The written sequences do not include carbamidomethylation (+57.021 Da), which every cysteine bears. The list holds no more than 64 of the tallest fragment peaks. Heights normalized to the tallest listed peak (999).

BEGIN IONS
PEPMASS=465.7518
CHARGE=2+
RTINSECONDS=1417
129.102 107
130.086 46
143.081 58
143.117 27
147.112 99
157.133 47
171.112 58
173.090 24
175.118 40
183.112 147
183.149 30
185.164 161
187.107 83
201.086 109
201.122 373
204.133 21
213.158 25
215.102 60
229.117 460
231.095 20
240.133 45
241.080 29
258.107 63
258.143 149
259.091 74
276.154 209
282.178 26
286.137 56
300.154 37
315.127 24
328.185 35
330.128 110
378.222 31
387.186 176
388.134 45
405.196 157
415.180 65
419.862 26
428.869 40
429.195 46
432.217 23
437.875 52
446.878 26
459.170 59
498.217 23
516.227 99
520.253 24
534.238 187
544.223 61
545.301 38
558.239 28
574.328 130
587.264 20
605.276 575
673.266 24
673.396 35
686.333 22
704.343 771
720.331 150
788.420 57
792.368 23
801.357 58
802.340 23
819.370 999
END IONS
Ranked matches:
- AADVGTLQR (confidence 0.45)
Observed mass: 929.489 Da
Annotation:
b2: 143.081
y1: 175.118
b3: 258.107
y5: 574.328
y6: 673.396
y7: 788.420

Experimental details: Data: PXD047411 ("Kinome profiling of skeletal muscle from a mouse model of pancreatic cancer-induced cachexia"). The sample comes from Mus musculus. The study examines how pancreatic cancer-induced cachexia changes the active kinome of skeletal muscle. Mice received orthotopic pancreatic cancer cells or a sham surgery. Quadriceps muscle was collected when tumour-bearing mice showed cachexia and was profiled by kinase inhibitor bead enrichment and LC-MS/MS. The sample: strain: C57BL/6J; material: quadriceps muscle; extract: multiplexed kinase inhibitor bead enrichment. The proteins had been digested by trypsin. Peptides were fragmented with HCD and the spectra were recorded on Q Exactive HF.